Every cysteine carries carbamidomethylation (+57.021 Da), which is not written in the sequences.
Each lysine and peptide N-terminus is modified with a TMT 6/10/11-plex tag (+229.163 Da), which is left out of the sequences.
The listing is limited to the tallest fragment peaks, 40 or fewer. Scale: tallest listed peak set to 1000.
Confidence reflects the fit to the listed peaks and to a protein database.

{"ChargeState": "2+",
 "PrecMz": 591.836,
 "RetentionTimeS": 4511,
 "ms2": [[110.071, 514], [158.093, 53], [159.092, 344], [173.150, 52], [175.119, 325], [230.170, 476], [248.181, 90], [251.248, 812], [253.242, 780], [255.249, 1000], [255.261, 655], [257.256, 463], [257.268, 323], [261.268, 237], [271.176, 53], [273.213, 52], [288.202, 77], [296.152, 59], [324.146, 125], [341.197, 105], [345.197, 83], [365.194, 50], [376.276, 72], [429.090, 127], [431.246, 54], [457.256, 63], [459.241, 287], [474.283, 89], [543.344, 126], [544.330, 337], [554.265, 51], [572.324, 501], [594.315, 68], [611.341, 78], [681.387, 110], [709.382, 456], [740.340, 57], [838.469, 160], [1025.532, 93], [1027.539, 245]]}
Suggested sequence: DNIHWIR [confident]
Modifications: only the fixed ones | Backbone bonds with an ion: 6 of 6 | Protein: Urocanate hydratase (A0A3Q2CGQ3) | Location: 489-495 | Taxon: Cyprinodon variegatus | Order not fixed by the main ion series: none
Fragment ions:
110.071 imm H
158.093 y1-17
159.092 imm W
175.119 y1
230.170 whole tag
271.176 y2-17
288.202 y2
345.197 b1
365.194 int(NIH)
431.246 a2
457.256 y3-17
459.241 b2
474.283 y3
544.330 a3
572.324 b3
594.315 y4-17
611.341 y4
681.387 a4
709.382 b4
838.469 y6

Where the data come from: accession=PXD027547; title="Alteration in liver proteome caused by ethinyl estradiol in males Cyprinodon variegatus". Sample origin: Cyprinodon variegatus. Recorded for this sample: run type: fraction series; material: liver; sex: male; TMT mix: 5 ethinyl estradiol 100 ng/L pools and 5 solvent control (DMSO) pools; time: 7 days exposure. The digesting enzyme was trypsin. Source instrument: LTQ Orbitrap Elite.